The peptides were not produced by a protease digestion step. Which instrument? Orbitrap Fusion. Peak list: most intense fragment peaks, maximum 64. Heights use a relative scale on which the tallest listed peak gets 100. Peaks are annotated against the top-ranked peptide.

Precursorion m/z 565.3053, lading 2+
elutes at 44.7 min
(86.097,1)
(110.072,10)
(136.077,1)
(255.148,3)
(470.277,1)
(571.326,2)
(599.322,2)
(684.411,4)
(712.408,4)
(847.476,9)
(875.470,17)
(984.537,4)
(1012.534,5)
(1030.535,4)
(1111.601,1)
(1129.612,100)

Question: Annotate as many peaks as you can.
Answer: 255.148: y2 +HV | 470.277: b4 | 599.322: b5 +E | 712.408: b6 +L | 875.470: b7 +Y | 1012.534: b8 +H | 571.326: a5 | 684.411: a6 | 847.476: a7 | 984.537: a8 | 1129.612: precursor | 86.097: immonium L/I | 110.072: immonium H | 136.077: immonium Y

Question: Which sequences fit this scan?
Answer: ALERELYHV - firm, 99%